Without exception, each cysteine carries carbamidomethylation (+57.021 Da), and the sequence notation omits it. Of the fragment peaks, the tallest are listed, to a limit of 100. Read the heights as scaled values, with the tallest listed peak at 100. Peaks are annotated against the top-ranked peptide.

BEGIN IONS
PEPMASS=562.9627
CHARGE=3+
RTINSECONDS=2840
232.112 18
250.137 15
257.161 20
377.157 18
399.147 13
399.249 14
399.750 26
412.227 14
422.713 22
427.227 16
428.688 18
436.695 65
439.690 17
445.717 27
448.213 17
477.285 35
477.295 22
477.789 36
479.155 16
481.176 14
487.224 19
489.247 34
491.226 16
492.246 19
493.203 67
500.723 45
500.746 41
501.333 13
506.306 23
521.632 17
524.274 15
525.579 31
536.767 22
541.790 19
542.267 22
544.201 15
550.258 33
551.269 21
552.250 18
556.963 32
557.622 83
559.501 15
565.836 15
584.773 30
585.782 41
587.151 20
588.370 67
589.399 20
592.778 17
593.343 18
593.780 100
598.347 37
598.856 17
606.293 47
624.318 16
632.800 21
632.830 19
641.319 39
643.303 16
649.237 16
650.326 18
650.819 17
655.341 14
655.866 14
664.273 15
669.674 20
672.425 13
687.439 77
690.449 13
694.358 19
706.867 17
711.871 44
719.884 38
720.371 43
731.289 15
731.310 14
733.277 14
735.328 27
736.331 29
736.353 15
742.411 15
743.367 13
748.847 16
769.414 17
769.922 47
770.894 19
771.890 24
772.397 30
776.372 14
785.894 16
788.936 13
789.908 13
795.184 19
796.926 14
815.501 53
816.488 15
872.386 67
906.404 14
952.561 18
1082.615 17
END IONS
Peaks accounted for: 501.33 [y4], 588.37 [y5], 687.44 [y6], 815.50 [y7], 952.56 [y8], 735.33 [b6], 872.39 [b7], 436.70 [b7²⁺], 500.72 [b8²⁺], 550.26 [b9²⁺], 593.78 [b10²⁺], 650.33 [b11²⁺], 706.87 [b12²⁺], 770.89 [b13²⁺], 257.16 [y2-H2O], 399.25 [y7-H2O²⁺], 584.77 [b10-H2O²⁺], 641.32 [b11-H2O²⁺], 556.96 [parent-H2O³⁺]
Proposed sequence: TVEEFEHQVSLLQK - very strong, 99%
PTMs: none | Elemental formula: C75H119N19O25 | Monoisotopic mass: 1685.8625 Da | Precursor error: +2.3 ppm | Intensity explained: 30% | Backbone bonds with an ion: 8 of 13 | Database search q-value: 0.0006 | Observed mass: 1685.866 Da

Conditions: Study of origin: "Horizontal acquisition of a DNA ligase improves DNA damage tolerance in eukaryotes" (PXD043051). Taxonomy: Adineta vaga. Experimental condition: material: whole animal soluble protein extract. The peptides result from digestion with trypsin. Instrument = timsTOF Pro.